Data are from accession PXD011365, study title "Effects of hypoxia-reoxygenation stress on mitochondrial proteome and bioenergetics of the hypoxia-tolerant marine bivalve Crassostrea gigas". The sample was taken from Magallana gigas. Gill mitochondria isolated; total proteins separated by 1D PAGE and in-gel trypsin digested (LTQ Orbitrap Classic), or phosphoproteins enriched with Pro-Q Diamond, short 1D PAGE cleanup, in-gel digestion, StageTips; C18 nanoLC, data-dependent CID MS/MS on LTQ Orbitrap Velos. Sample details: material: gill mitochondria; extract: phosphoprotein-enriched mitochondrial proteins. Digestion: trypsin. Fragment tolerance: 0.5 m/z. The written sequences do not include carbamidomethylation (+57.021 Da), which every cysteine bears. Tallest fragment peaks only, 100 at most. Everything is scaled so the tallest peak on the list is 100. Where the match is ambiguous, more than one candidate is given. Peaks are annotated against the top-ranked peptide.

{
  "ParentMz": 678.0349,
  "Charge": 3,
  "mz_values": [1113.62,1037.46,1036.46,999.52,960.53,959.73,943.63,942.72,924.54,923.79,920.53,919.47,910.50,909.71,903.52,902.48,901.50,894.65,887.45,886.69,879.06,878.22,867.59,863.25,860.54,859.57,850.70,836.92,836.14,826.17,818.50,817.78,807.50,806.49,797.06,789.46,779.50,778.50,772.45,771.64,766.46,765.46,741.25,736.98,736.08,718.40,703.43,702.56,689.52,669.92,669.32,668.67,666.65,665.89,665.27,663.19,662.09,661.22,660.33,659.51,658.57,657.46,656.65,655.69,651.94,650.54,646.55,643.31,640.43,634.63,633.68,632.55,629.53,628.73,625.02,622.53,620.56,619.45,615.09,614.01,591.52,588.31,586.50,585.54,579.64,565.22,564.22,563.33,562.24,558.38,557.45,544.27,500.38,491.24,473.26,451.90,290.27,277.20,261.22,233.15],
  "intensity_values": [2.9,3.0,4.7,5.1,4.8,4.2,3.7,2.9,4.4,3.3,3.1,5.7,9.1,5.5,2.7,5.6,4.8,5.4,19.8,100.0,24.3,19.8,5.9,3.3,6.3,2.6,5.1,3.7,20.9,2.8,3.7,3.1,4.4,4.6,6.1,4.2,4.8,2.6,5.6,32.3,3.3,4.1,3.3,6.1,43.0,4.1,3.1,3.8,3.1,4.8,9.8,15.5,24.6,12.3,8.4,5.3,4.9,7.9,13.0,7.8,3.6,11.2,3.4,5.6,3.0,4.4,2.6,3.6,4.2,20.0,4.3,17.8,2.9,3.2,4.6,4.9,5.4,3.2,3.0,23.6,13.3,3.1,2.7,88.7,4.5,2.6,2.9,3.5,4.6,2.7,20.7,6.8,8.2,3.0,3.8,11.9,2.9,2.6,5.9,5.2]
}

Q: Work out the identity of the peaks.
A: 765.46 y7, 902.48 y8 +H, 451.90 y8++, 999.52 y9 +P, 500.38 y9++, 1113.62 y10 +N, 557.45 y10++, 614.01 y11++ +I, 736.08 y13++ +IM, 771.64 y14++ +A, 836.14 y15++ +E, 886.69 y16++ +T, 591.52 y16+++, 261.22 b2 +LF, 562.24 b5 +TEA, 806.49 b7 +IM, 919.47 b8 +I, 660.33 y6-H2O, 585.54 y16-H2O+++, 657.46 b6-H2O, 634.63 b11++ or y17-H2O+++, 669.32 b12-NH3++ or b12-H2O++, 658.57 b6-H2O isotope, 903.52 y8 isotope, 920.53 b8 isotope

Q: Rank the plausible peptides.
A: LFTEAIMINPHSALLYAK
Match probability: 99%

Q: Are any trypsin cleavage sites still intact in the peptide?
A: Missed sites: 0.

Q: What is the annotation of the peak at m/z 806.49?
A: At m/z 806.49: b7, corresponding to the first 7 residues (LFTEAIM), charge 1+.

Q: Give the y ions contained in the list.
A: y7, y8, y9, y10, y11, y13, y14, y15 and y16.